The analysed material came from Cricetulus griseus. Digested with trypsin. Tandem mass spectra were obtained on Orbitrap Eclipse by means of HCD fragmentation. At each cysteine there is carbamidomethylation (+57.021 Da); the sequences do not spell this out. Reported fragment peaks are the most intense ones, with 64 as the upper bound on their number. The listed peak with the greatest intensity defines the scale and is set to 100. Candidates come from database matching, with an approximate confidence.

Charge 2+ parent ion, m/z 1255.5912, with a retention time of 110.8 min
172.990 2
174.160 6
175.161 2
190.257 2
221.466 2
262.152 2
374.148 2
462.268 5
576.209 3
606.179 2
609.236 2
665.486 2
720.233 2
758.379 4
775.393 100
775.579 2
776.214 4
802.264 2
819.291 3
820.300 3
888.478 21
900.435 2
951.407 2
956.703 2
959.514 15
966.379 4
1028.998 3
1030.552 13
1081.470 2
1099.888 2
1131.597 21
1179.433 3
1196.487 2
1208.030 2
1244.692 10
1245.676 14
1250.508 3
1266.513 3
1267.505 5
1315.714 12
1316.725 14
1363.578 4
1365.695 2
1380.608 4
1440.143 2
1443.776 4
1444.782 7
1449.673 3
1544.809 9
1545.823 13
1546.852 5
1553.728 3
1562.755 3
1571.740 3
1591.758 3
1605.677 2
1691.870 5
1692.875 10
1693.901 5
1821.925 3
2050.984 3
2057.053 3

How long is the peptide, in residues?
Length: 23 residues.

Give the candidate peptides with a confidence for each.
1. VNCSDNEFTQALTAAIPSESLSR, probability 0.99

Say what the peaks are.
262.152 y2; 374.148 b3; 462.268 y4; 576.209 b5; 758.379 y7-17; 775.393 y7; 802.264 b7-17; 819.291 b7; 820.300 b7 iso1; 888.478 y8; 959.514 y9; 1030.552 y10; 1131.597 y11; 1244.692 y12; 1266.513 b11; 1315.714 y13; 1316.725 y13 iso1; 1443.776 y14; 1444.782 y14 iso1; 1544.809 y15; 1545.823 y15 iso1; 1605.677 b15-17; 1691.870 y16

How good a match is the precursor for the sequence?
Error in ppm: -3.0 (calculated m/z 1255.5950).

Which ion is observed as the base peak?
m/z 775.393, ion y7, the last 7 residues (PSESLSR), charge 1+.